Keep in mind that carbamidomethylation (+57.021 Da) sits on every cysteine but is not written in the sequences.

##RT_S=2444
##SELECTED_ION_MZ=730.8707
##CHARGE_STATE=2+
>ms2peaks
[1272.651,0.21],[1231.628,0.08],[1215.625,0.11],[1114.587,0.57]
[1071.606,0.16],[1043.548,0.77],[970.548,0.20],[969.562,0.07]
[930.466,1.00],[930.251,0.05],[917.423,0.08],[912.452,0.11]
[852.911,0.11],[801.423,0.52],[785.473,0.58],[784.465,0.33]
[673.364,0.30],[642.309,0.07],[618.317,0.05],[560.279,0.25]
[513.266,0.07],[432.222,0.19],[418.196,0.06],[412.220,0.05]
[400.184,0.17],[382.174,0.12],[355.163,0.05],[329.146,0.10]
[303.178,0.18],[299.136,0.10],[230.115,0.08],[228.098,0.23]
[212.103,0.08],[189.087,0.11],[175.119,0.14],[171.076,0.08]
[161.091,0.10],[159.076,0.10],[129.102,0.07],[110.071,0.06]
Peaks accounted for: int(GT) = 159.076; a2 = 161.091; b2-H2O = 171.076; y1 = 175.119; b2 = 189.087; int(GTA-H2O) = 212.103; b3-H2O = 228.098; int(GTA) = 230.115; y2 = 303.178; b4-H2O = 329.146; b5-H2O = 400.184; b5 = 418.196; y3 = 432.222; b6-H2O = 513.266; y4 = 560.279; b7-H2O = 642.309; y5 = 673.364; y6 = 801.423; y7-H2O = 912.452; y7 = 930.466; y8 = 1043.548; y9 = 1114.587; y10 = 1215.625; y11 = 1272.651
Best candidate: TSGTALEQLQEQR
Confidence: 0.99
PTMs: none
Calculated mass: 1459.7267 Da
Intensity explained: 72%
Bond coverage: 11 of 12
Protein: Surface antigen repeat-containing protein (TGME49_213392, S8GRL1)
Precursor neutral mass: 1459.727 Da

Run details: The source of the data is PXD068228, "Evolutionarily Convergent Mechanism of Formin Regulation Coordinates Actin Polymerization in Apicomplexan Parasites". The biological material was derived from Toxoplasma gondii ME49. Experimental condition: strain: ME49; extract: in-gel tryptic digest. The protein sample was treated with trypsin for digestion. The instrument was Orbitrap Eclipse.